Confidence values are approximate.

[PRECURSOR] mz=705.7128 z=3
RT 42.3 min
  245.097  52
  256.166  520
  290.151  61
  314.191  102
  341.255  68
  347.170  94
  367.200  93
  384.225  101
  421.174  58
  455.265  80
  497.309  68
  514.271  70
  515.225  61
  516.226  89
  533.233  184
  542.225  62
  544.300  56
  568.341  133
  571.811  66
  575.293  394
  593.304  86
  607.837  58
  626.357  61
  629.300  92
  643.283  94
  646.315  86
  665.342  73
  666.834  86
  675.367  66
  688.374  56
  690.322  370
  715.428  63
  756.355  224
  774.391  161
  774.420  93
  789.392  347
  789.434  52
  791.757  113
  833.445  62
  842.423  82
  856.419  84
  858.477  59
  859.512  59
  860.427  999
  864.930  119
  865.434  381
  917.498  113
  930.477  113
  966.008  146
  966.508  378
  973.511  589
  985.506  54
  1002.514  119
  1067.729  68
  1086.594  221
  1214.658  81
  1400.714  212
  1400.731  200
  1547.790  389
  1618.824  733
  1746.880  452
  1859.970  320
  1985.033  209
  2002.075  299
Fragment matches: {"y4": 575.293, "y5 +D": 690.322, "y6 +V": 789.392, "y7 +A": 860.427, "y8 +I": 973.511, "y9 +L": 1086.594, "y10 +Q": 1214.658, "y10^2+": 607.837, "y11^2+ +D": 665.342, "y12 +A": 1400.714, "y13 +F": 1547.790, "y13^2+": 774.391, "y14 +A": 1618.824, "y15 +Q": 1746.880, "y16 +L": 1859.970, "y16^2+": 930.477, "y17^2+ +A": 966.008, "b3 +IAA": 256.166, "b5 +LQ": 497.309, "b6 +A": 568.341, "y7-H2O": 842.423, "y15-H2O^2+": 864.930, "y15-NH3^2+": 865.434, "y18-NH3": 1985.033, "internal AFA": 290.151, "internal QAF": 347.170, "internal AALQ": 384.225}
Assignment: IAALQAFADQLIAVDH[Carbamidomethyl]YAK (leaning)
Observed mass: 2114.117 Da

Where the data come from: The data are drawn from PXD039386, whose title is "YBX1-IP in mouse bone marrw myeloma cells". The specimen is from Mus musculus. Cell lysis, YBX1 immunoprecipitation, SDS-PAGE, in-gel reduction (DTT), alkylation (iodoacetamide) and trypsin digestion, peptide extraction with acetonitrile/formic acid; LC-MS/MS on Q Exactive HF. Conditions of this sample: material: bone marrow myeloma cells; treatment: immunoprecipitation with anti-YBX1 antibody; extract: YBX1 immunoprecipitate, in-gel trypsin digest. Proteolytic enzyme: trypsin. Mass spectrometer Q Exactive HF, fragmentation CID.